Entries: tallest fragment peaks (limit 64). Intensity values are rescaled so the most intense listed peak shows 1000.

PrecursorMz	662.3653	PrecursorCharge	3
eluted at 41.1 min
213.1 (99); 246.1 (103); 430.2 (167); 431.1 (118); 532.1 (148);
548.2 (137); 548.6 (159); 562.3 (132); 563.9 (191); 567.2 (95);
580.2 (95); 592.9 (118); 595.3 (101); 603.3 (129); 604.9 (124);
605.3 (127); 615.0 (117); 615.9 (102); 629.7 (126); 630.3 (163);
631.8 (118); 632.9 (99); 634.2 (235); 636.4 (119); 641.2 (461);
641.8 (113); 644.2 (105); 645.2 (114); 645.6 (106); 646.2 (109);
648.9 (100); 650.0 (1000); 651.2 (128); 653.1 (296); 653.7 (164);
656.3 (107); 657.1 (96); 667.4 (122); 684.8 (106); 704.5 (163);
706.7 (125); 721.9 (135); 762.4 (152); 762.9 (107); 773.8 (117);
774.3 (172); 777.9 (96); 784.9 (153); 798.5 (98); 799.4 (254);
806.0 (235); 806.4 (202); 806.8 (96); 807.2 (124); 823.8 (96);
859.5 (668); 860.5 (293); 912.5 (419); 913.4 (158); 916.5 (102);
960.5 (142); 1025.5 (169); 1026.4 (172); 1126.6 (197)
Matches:
1) RPVTSEELLTPGAPYARK (fairly high)
Modified residues: none; Error: -0.1 ppm; Explained intensity: 34%; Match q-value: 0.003; Protein match: DEP domain-containing mTOR-interacting protein (DEPTOR, Q8TB45)
What each peak is: 859.5 y_8 | 641.2 b_12²⁺ | 912.5 b_8 | 860.5 y_8 isotope | 799.4 b_7 | 634.2 y_5 | 806.4 b_15²⁺ | 1126.6 b_10 | 563.9 b_10²⁺ | 1025.5 b_9 | 913.4 b_8 isotope | 762.4 y_7 | 960.5 y_9 | 667.4 b_13-H2O²⁺

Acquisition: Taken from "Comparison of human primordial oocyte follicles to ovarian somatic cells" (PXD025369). The sample under study is from Homo sapiens. Recorded for this sample: clinical group: ovarian surgery patients. Enzyme used for proteolysis: trypsin. Acquisition details: instrument Orbitrap Eclipse, fragmentation HCD. Expect fragment mass errors of up to 0.5 m/z.